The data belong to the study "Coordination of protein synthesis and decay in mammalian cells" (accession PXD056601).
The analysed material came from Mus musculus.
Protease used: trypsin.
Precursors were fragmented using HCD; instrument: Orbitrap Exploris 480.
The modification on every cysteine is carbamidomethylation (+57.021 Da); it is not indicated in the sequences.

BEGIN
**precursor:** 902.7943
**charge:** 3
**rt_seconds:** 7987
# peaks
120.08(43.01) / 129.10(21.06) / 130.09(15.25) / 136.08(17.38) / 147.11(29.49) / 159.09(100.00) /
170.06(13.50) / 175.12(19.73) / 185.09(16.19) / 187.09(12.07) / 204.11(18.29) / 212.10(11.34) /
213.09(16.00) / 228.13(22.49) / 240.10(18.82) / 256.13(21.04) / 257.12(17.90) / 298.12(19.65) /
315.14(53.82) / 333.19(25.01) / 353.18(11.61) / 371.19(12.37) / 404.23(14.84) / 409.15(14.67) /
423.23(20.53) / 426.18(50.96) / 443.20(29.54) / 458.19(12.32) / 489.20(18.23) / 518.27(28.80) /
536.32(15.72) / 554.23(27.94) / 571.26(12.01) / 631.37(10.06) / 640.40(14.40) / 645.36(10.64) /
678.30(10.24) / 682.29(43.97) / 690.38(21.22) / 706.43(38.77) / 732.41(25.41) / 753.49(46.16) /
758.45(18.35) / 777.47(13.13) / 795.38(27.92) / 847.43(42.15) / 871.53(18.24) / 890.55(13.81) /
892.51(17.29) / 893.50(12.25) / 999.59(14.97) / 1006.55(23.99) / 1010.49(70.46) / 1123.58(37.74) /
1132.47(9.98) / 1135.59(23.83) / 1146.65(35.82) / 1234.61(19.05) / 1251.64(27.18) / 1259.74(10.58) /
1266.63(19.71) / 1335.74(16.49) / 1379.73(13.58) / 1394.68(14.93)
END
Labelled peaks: 120.08: imm(F), 159.09: imm(W), 175.12: y1, 423.23: y3, 489.20: PDFE internal, 536.32: y4, 640.40: b6, 706.43: y6, 753.49: b7, 892.51: y7, 1006.55: y8, 1135.59: y9, 1266.63: y10, 1394.68: y12
Top hit: KLDLVAIPDFEAGAMENWGLLTFR
Probability correct: 0.90
PTMs: none | Matched intensity: 28% | Cleavages seen: 11 of 23 | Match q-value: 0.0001 | Protein: Leucyl-cystinyl aminopeptidase (Lnpep, Q8C129) | Protein positions: 416-439 | Taxon: Mus musculus | Precursor neutral mass: 2705.361 Da